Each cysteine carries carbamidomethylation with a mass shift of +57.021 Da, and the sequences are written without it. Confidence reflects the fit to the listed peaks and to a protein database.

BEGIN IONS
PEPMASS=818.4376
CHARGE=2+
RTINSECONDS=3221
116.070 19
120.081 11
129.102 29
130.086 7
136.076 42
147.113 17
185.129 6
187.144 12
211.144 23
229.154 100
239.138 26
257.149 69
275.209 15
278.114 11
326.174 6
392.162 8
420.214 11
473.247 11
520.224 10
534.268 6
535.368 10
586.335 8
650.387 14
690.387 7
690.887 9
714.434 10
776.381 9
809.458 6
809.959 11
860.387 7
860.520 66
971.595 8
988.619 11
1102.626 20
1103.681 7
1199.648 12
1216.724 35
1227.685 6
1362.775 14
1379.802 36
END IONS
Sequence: (ac)-TLYNNQPIDFLKK
How sure: 0.99
Not ruled out: n/a
PTMs: acetylation on the N-terminus | Formula: C76H118N18O22 | Calculated mass: 1634.8668 Da | Precursor mass error: -3.8 ppm | Explained intensity: 67% | Cleavages seen: 7 of 12 | Protein match: Bleomycin hydrolase (BLMH, Q13867) | Organism: Homo sapiens | Observed mass: 1634.861 Da | Order not shown by the fragments: T1-L2, N5-Q6, P7-I8, D9-L11
Marked peaks:
147.113 y1
275.209 y2
650.387 y5
860.520 y7
1102.626 y9
257.149 b2
420.214 b3
129.102 y1-H2O
130.086 y1-NH3
1199.648 y10-NH3
239.138 b2-H2O
116.070 a1
229.154 a2
211.144 int. PI
278.114 int. YN
326.174 int. PID
120.081 imm F
136.076 imm Y

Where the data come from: Sample species: Homo sapiens. Enzyme: trypsin. The experiment used HCD for fragmentation.